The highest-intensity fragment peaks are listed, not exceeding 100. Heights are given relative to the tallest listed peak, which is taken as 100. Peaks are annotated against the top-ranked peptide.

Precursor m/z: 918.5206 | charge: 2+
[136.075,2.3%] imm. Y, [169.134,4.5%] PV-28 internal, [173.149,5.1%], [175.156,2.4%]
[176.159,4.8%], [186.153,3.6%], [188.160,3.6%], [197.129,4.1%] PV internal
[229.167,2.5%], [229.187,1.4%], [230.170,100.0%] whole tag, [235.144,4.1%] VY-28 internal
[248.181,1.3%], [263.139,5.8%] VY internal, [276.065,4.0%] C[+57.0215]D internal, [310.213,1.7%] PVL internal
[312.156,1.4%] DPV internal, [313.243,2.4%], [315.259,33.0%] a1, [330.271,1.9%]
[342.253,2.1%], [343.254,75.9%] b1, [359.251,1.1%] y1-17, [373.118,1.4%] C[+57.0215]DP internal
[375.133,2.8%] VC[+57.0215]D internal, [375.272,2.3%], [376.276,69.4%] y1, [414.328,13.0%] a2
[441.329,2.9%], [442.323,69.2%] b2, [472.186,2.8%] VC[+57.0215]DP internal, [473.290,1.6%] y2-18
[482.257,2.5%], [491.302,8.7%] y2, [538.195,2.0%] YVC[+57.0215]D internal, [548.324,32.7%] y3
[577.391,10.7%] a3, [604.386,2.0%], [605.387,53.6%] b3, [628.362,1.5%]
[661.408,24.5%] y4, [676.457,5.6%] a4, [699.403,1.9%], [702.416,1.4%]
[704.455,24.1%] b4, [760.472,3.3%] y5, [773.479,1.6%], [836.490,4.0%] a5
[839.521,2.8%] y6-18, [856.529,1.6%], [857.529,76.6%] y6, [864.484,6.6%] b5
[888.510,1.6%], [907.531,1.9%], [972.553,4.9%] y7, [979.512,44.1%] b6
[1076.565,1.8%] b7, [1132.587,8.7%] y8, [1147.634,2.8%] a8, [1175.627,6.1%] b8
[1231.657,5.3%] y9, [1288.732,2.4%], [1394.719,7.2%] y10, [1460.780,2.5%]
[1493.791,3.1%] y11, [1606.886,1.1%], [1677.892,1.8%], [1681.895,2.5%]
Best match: [+229.1629]-LVYVC[+57.0215]DPVLGDK[+229.1629] 99%
Modifications: a TMT 6/10/11-plex tag on the N-terminus, carbamidomethylation on C5 and a TMT 6/10/11-plex tag on K12; Formula: C78[13C]8H140N16[15N]2O23S; Calculated mass: 1835.0269 Da; Error: -0.1 ppm; Cleavages seen: 11 of 11; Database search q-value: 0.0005; Organism: Homo sapiens; Precursor neutral mass: 1835.027 Da; Residues whose order the peaks leave open: none

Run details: Source species: Homo sapiens. Sample details: material: lysate mix of HEK293, K-562, HepG2 cells and placenta; method: kinobeads pull-down, TMT labelled. Proteins were proteolysed with trypsin.